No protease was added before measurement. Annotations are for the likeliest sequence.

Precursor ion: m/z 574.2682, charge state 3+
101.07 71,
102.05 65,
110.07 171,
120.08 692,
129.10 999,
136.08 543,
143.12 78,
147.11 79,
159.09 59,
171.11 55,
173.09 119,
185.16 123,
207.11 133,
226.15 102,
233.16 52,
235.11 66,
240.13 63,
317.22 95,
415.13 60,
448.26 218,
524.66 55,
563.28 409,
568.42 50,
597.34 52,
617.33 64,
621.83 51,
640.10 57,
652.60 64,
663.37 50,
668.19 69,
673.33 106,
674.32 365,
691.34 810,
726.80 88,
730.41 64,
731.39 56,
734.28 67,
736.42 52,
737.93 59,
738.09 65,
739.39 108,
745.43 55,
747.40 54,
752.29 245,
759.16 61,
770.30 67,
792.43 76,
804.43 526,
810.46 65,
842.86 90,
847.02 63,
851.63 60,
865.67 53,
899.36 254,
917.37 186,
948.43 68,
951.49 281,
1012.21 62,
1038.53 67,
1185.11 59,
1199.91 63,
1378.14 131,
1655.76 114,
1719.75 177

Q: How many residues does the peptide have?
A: Residue count: 14.

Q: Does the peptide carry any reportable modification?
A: Yes, specifically oxidation on M4.

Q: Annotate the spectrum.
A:
y1 147.11
y3 317.22
y4 448.26
y5 563.28
y6 691.34
y7 804.43
y8 951.49
y9 1038.53
b6 770.30
b7 917.37
y1-H2O 129.10
y6-H2O 673.33
y6-NH3 674.32
b2-H2O 240.13
b6-H2O 752.29
b7-H2O 899.36
a1 102.05
GL-CO internal 143.12
GL internal 171.11
SF-CO internal 207.11
SF internal 235.11
imm Q 101.07
imm F 120.08
imm Y 136.08

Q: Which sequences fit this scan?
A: EKDM(ox)YSFLQDMGLK
Estimated confidence: high

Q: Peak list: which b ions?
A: b6 and b7.

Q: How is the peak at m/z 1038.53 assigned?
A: The annotation at m/z 1038.53 is y9, which stands for the last 9 residues (SFLQDMGLK), charge 1+.

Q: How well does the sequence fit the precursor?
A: A theoretical m/z of 574.2689 puts the error at -1.2 ppm.

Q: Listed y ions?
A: y1, y3, y4, y5, y6, y7, y8 and y9.